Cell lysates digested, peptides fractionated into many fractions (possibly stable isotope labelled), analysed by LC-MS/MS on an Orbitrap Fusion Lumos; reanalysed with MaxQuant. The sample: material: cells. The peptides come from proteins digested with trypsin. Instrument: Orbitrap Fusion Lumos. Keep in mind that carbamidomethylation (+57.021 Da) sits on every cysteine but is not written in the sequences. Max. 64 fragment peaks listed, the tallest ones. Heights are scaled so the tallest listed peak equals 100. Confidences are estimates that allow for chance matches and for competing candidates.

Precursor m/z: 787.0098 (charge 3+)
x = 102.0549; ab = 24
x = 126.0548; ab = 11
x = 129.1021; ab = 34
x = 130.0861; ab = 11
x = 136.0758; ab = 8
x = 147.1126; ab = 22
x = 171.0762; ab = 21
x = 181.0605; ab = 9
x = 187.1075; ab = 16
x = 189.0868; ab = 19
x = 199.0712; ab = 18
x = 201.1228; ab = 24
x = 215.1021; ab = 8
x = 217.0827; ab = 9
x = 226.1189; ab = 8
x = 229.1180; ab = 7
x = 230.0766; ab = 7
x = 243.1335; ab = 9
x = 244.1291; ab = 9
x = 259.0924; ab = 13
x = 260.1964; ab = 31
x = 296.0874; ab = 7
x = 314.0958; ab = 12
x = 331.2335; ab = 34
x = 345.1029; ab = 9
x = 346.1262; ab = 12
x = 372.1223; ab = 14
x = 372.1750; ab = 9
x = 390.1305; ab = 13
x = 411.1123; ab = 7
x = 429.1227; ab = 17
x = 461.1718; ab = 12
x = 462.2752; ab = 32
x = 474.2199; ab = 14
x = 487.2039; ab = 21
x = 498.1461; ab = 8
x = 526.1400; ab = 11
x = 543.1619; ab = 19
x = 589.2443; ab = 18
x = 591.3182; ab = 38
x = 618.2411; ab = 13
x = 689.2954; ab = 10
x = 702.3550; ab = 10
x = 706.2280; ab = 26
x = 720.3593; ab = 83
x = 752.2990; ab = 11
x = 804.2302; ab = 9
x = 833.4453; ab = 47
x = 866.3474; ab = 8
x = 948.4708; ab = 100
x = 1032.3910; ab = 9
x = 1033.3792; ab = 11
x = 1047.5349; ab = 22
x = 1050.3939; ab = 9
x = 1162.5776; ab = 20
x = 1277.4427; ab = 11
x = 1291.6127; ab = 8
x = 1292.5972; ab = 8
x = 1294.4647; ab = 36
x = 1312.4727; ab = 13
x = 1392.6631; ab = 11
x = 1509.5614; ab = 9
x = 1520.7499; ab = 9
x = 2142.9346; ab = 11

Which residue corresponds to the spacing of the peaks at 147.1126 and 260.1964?
The two peaks differ by 113.0838; this matches leucine or isoleucine (L/I), residue mass 113.0841.

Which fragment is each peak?
147.1126	y1
260.1964	y2
331.2335	y3
462.2752	y4
591.3182	y5
720.3593	y6
833.4453	y7
948.4708	y8
1047.5349	y9
1162.5776	y10
1291.6127	y11
1392.6631	y12
1520.7499	y13
2142.9346	y18
217.0827	b2
1312.4727	b11
129.1021	y1-18
130.0861	y1-17
702.3550	y6-18
199.0712	b2-18
314.0958	b3-18
429.1227	b4-18
543.1619	b5-18
706.2280	b6-18
1050.3939	b9-18
1294.4647	b11-18
1509.5614	b13-17
102.0549	a1
189.0868	a2
187.1075	DV-28 internal
201.1228	DI-28 internal
215.1021	DV internal
229.1180	DI internal
230.0766	DN internal
243.1335	IE internal
244.1291	DK internal
259.0924	EE internal
345.1029	DDN internal
346.1262	TED internal
372.1223	EEM-18 internal
372.1750	IEE internal
390.1305	EEM internal
461.1718	EEMA internal
474.2199	DKTE internal
487.2039	DIEE internal
136.0758	Y immonium

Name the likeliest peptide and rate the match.
ESDDNYDKTEDVDIEEMALK, probability 99%

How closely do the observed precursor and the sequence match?
m/z (calc) = 787.0092; error = +0.8 ppm.

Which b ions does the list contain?
b2 and b11.

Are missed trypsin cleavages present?
The chain stayed uncut after K8, which makes 1.